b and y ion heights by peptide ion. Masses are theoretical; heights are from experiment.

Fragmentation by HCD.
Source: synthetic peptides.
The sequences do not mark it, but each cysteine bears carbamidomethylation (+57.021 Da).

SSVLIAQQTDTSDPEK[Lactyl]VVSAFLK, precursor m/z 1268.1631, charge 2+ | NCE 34
147.1128 = 118 y_1
175.0713 = 47 b_2
260.1969 = 126 y_2
274.1397 = 999 b_3
387.2238 = 851 b_4
407.2653 = 158 y_3
478.3024 = 143 y_4
500.3079 = 203 b_5
565.3344 = 472 y_5
571.3450 = 91 b_6
664.4028 = 328 y_6
699.4036 = 31 b_7
763.4713 = 238 y_7
928.5098 = 28 b_9
963.5873 = 147 y_8
1092.6299 = 29 y_9
1189.6827 = 884 y_10
1304.7096 = 210 y_11
1391.7417 = 159 y_12
1492.7893 = 153 y_13
1607.8163 = 136 y_14
1708.8640 = 171 y_15
1836.9226 = 42 y_16

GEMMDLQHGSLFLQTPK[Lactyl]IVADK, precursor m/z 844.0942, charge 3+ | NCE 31
147.1128 = 173 y_1
187.0713 = 363 b_2
262.1397 = 208 y_2
318.1118 = 227 b_3
333.1768 = 273 y_3
373.2263 = 18 y_6++
421.7527 = 441 y_7++
432.2453 = 227 y_4
449.1523 = 13 b_4
472.2766 = 130 y_8++
500.2048 = 12 b_9++
536.3058 = 20 y_9++
543.7208 = 18 b_10++
545.3293 = 150 y_5
564.1793 = 30 b_5
600.2628 = 82 b_11++
673.7970 = 50 b_12++
677.2633 = 10 b_6
722.9241 = 10 y_12++
745.4454 = 82 y_6
805.3219 = 31 b_7
842.4982 = 999 y_7
844.8922 = 7 b_15++
863.4803 = 20 y_15++
927.5096 = 3 y_16++
942.3808 = 98 b_8
943.5459 = 473 y_8
993.4766 = 4 b_17++
999.4023 = 37 b_9
1041.5652 = 51 y_18++
1071.6045 = 232 y_9
1086.4343 = 126 b_10
1099.5529 = 17 b_19++
1107.0853 = 25 y_19++
1172.6056 = 20 y_20++
1184.6885 = 115 y_10
1199.5183 = 256 b_11
1331.7570 = 43 y_11
1346.5868 = 279 b_12
1444.8409 = 2 y_12
1459.6708 = 109 b_13
1531.8730 = 10 y_13
1587.7294 = 21 b_14
1588.8945 = 19 y_14
1688.7771 = 11 b_15

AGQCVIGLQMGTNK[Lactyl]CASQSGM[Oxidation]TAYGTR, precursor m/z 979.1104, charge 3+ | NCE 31
129.0659 = 81 b_2
175.1190 = 273 y_1
257.1244 = 364 b_3
276.1666 = 176 y_2
333.1881 = 999 y_3
408.1895 = 53 y_7++
417.1551 = 20 b_4
496.2514 = 701 y_4
516.2235 = 9 b_5
544.2455 = 63 y_10++
567.2885 = 344 y_5
587.7615 = 44 y_11++
623.2800 = 25 y_12++
629.3076 = 42 b_6
668.3362 = 410 y_6
686.3290 = 252 b_7
815.3716 = 137 y_7
872.3931 = 476 y_8
927.4717 = 27 b_9
959.4251 = 515 y_9
1058.5122 = 20 b_10
1068.9590 = 43 y_19++
1087.4836 = 248 y_10
1115.5336 = 79 b_11
1134.4974 = 6 b_21++
1174.5157 = 343 y_11
1185.0212 = 65 b_22++
1210.5538 = 18 y_22++
1216.5813 = 5 b_12
1220.5398 = 22 b_23++
1245.5529 = 285 y_12
1405.5835 = 5 y_13
1848.8401 = 10 b_17
1877.8116 = 5 y_17

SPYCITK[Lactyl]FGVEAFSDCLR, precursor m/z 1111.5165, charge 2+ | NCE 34
175.1190 = 999 y_1
185.0921 = 337 b_2
348.1554 = 135 b_3
650.2927 = 398 y_5
1659.7723 = 352 b_14

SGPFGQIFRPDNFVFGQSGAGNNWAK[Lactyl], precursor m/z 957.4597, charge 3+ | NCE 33
242.1135 = 637 b_3
446.2034 = 257 b_5
658.8228 = 369 b_12++
732.3569 = 659 b_13++
781.8912 = 206 b_14++
976.4483 = 473 y_9
990.5156 = 999 b_9
1161.5283 = 297 y_11
1202.5953 = 298 b_11
1241.5985 = 242 y_22++
1308.5967 = 291 y_12
1316.6382 = 292 b_12
1463.7067 = 339 b_13
1562.7750 = 482 b_14
1709.8435 = 265 b_15

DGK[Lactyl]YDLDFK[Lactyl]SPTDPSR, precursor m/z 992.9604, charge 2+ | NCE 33
173.0557 = 20 b_2
175.1190 = 104 y_1
262.1510 = 12 y_2
359.2037 = 999 y_3
373.1718 = 612 b_3
474.2307 = 34 y_4
536.2351 = 43 b_4
575.2784 = 11 y_5
651.2620 = 31 b_5
672.3311 = 270 y_6
759.3632 = 309 y_7
764.3461 = 16 b_6
879.3730 = 11 b_7
959.4792 = 154 y_8
1026.4415 = 10 b_8
1106.5476 = 197 y_9
1221.5746 = 198 y_10
1334.6587 = 94 y_11
1449.6857 = 128 y_12
1612.7489 = 102 y_13

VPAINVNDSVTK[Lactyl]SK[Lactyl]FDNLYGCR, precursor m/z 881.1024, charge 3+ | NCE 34
175.1190 = 999 y_1
197.1284 = 239 b_2
268.1656 = 302 b_3
381.2496 = 221 b_4
392.1711 = 294 y_3
495.2926 = 801 b_5
594.3610 = 488 b_6
708.4039 = 208 b_7
823.4308 = 554 b_8
910.4629 = 555 b_9
1009.5313 = 639 b_10
1110.5790 = 424 b_11
1310.6951 = 245 b_12
1397.7271 = 132 b_13

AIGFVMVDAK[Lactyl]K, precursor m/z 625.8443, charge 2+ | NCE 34
147.1128 = 45 y_1
185.1284 = 12 b_2
242.1499 = 999 b_3
347.2289 = 379 y_2
382.2046 = 19 y_6++
389.2183 = 509 b_4
488.2867 = 90 b_5
763.4019 = 838 y_6
862.4703 = 257 y_7
1009.5387 = 247 y_8

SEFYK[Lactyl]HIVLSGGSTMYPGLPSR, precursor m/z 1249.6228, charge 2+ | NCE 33
175.1190 = 383 y_1
217.0819 = 507 b_2
359.2037 = 640 y_3
364.1503 = 695 b_3
527.2136 = 255 b_4
626.3621 = 631 y_6
727.3297 = 388 b_5
789.4254 = 170 y_7
864.3887 = 898 b_6
977.4727 = 510 b_7
1076.5411 = 290 b_8
1189.6252 = 287 b_9
1222.5885 = 389 y_12
1309.6205 = 731 y_13
1422.7046 = 999 y_14
1521.7729 = 988 y_15
1634.8571 = 349 y_16